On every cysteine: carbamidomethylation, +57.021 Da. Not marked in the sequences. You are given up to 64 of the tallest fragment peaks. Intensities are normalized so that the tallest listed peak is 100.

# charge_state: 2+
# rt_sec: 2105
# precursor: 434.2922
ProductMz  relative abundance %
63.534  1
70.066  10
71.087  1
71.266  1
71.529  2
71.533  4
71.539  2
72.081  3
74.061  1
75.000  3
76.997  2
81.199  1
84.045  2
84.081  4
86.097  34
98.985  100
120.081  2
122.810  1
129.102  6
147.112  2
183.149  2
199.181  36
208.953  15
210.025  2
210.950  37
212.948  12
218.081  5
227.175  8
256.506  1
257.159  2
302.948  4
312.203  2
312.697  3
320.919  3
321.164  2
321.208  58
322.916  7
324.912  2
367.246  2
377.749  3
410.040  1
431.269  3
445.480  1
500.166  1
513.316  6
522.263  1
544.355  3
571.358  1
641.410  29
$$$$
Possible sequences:
  LLPLRQK [0.50]
  LIPLRQK [0.50]
The sequence fits with Ile and with Leu.
Measured neutral mass: 866.570 Da
Assignments (best match): Imm-P (70.066) | Imm-Q-17 (84.045) | Imm-K-17 (84.081) | Imm-L/I (86.097) | y1-18 (129.102) | y1 (147.112) | a2 (199.181) | b2 (227.175) | y2-18 (257.159) | y5-17^2 (312.697) | y5^2 (321.208) | int PLR (367.246) | y6^2 (377.749) | y3 (431.269) | y4 (544.355) | y5 (641.410)

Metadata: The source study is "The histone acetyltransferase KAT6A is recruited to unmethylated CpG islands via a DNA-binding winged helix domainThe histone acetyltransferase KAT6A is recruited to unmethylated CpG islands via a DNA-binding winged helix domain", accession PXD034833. Taxon: Homo sapiens. The digest was prepared with trypsin. Tandem mass spectra were obtained on Q Exactive HF by means of HCD fragmentation.